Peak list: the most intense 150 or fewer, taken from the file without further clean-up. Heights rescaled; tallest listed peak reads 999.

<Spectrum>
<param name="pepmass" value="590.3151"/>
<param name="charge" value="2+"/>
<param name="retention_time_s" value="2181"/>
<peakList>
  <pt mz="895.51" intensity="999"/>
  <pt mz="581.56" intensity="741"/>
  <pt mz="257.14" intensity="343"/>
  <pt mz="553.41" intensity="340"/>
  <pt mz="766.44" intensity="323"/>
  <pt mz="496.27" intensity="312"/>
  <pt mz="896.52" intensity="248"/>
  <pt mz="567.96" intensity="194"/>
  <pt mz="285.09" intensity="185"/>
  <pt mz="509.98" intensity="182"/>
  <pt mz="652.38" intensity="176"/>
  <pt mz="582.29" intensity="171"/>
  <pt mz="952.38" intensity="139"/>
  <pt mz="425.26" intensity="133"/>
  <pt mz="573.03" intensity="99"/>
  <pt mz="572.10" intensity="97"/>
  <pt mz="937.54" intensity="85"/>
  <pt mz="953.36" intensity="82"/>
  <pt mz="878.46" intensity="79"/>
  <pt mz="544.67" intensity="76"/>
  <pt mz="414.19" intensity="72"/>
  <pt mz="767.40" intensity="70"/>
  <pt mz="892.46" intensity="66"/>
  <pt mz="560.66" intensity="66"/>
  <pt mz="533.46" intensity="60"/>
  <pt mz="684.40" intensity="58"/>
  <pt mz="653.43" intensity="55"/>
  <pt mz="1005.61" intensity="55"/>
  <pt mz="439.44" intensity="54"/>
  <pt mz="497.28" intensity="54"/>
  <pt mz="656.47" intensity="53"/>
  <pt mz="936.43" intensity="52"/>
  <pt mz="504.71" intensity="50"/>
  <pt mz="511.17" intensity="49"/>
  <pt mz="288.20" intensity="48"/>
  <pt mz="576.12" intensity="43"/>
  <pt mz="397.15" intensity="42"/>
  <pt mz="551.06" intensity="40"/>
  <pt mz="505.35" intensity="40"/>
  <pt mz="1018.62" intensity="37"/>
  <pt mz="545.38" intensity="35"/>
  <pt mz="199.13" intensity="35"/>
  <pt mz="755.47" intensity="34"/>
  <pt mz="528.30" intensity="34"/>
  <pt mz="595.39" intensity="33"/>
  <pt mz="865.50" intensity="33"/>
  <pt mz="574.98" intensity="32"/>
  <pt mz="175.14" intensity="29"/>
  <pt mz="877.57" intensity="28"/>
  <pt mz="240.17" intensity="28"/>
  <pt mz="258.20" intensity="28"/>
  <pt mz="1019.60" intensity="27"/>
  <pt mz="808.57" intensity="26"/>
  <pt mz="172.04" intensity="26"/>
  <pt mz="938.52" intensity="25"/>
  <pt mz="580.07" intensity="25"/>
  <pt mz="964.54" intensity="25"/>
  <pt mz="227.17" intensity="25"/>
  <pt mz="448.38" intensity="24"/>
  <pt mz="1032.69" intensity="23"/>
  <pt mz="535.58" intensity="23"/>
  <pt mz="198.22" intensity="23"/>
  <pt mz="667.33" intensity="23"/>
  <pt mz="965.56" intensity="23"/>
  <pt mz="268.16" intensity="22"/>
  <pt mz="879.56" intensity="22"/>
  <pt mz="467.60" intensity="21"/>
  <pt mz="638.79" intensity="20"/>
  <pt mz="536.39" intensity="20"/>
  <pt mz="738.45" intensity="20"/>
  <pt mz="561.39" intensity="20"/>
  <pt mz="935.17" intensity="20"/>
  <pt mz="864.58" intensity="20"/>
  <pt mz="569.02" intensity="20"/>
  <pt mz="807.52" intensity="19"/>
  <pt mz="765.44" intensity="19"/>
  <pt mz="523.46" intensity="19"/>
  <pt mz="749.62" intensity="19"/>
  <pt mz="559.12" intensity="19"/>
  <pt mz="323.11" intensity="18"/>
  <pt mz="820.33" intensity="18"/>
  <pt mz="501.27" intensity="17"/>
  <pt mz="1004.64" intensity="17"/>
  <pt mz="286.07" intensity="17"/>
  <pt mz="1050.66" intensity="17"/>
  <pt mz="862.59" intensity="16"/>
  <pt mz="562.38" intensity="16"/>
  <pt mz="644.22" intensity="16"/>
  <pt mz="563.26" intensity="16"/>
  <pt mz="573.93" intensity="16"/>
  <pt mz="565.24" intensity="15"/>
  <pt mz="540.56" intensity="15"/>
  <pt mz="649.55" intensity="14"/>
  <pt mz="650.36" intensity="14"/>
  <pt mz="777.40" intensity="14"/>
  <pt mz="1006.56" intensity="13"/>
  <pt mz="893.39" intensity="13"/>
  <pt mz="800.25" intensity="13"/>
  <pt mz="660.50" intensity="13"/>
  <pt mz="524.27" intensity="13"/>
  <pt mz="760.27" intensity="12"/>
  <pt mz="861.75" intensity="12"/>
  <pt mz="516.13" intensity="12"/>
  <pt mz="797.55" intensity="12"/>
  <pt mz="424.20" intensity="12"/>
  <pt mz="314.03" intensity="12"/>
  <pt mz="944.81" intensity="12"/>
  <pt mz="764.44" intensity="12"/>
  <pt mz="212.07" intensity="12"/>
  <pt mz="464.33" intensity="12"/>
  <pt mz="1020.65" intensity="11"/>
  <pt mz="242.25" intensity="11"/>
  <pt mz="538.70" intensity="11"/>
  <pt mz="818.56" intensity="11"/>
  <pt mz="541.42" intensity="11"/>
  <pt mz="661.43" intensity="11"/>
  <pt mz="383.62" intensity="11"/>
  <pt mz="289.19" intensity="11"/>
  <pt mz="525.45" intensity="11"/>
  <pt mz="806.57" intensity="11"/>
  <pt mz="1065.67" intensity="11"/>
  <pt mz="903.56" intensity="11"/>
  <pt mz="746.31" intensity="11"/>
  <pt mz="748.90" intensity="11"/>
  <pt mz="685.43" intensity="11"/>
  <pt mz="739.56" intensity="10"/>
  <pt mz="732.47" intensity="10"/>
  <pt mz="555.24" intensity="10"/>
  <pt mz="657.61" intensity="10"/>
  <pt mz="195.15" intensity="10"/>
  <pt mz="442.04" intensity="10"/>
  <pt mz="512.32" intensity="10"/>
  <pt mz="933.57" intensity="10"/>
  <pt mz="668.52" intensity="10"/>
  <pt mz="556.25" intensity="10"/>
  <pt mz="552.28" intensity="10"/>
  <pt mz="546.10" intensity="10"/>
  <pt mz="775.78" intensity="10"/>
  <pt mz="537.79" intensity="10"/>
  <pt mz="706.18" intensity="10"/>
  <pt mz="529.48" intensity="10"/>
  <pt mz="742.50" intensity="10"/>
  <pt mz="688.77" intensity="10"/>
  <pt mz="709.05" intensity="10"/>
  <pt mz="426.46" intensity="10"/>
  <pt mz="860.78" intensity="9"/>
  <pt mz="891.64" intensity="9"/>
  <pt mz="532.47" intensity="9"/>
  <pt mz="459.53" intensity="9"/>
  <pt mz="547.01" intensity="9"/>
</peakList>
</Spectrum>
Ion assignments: b1 172.04 | y1 175.14 | a2 257.14 | b2-NH3 268.16 | b2 285.09 | y2 288.20 | b3-NH3 397.15 | b3 414.19 | y3 425.26 | y4 496.27 | y4 iso1 497.28 | b4 528.30 | b4 iso1 529.48 | precursor-H2O++ 581.56 | precursor-NH3++ 582.29 | y5 595.39 | y6 652.38 | y6 iso1 653.43 | b6-NH3 667.33 | b6-NH3 iso1 668.52 | b6 684.40 | b6 iso1 685.43 | b7 755.47 | y7 766.44 | y7 iso1 767.40 | y8-NH3 878.46 | y8-NH3 iso1 879.56 | b8 892.46 | b8 iso1 893.39 | y8 895.51 | y8 iso1 896.52 | b9 1005.61 | b9 iso1 1006.56
Sequences that fit:
* [Carbamidomethyl]-NIENGVAHIR [0.60]
Neutral mass: 1178.616 Da

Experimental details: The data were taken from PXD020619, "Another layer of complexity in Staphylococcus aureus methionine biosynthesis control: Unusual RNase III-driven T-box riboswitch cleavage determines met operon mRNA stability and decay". Species sampled: Staphylococcus aureus subsp. aureus str. Newman. Conditions of this sample: strain: Newman; material: cells; medium: chemically defined medium without methionine; treatment: methionine addition after methionine deprivation; dose: 10 mM methionine; time: 60 min after methionine addition; method: Orbitrap Elite, label-free. The digesting enzyme was trypsin. Method used for fragmentation: CID. The fragment scans are low resolution (about ±0.5 m/z).